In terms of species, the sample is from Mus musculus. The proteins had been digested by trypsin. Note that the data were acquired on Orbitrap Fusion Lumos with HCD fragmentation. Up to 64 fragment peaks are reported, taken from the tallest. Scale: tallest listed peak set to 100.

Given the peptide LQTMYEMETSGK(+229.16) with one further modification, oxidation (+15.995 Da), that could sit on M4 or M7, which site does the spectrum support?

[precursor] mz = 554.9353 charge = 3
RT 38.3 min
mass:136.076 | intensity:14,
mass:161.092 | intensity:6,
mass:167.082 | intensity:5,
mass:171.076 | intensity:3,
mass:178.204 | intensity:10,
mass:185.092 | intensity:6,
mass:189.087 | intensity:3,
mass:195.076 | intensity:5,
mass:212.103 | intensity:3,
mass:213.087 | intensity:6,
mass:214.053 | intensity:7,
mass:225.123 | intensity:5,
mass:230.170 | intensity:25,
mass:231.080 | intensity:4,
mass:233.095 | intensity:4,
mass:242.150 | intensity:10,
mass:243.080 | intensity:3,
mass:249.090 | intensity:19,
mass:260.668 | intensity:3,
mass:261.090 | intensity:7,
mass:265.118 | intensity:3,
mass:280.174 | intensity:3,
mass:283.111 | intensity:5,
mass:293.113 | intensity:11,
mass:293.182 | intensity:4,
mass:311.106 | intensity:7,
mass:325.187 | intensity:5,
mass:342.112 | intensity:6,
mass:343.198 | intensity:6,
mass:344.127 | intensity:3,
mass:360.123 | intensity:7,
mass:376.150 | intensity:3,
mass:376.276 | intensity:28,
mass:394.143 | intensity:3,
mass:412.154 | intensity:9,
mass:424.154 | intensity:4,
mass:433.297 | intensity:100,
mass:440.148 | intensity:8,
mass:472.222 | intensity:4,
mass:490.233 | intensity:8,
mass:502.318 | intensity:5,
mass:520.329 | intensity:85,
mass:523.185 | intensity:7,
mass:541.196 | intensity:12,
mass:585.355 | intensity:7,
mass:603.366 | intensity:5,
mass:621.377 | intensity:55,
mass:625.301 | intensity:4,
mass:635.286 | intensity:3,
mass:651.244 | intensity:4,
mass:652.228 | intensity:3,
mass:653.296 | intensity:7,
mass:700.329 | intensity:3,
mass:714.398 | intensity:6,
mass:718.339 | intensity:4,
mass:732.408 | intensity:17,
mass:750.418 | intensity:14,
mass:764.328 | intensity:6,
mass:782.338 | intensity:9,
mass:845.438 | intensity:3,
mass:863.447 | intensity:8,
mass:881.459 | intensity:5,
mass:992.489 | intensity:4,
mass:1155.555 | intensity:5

The ions b4 at 490.233, b5 at 653.296 and b6 at 782.338 fit M4 and not M7. The residue carrying it is M4: LQTM(+15.99)YEMETSGK(+229.16).

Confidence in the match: 99%
Annotation:
136.076: Y immonium
161.092: int(TS-CO)
171.076: int(TS-H2O)
189.087: int(TS)
225.123: b2-NH3
230.170: intact tag
231.080: int(TM(+15.99)-H2O)
233.095: int(EM-CO)
242.150: b2
243.080: int(EM-H2O)
249.090: int(TM(+15.99))
260.668: y3²⁺
261.090: int(EM)
265.118: int(YE-CO)
283.111: int(M(+15.99)Y-CO)
293.113: int(YE)
311.106: int(M(+15.99)Y)
325.187: b3-H2O
343.198: b3
376.276: y1
394.143: int(TM(+15.99)Y-H2O)
412.154: int(TM(+15.99)Y)
424.154: int(YEM)
433.297: y2
440.148: int(M(+15.99)YE)
472.222: b4-H2O
490.233: b4
502.318: y3-H2O
520.329: y3
541.196: int(TM(+15.99)YE)
603.366: y4-H2O
621.377: y4
625.301: a5
635.286: b5-H2O
653.296: b5
718.339: b6-CH4SO
732.408: y5-H2O
750.418: y5
764.328: b6-H2O
782.338: b6
863.447: y6-H2O
881.459: y6
992.489: y7-H2O
1155.555: y8-H2O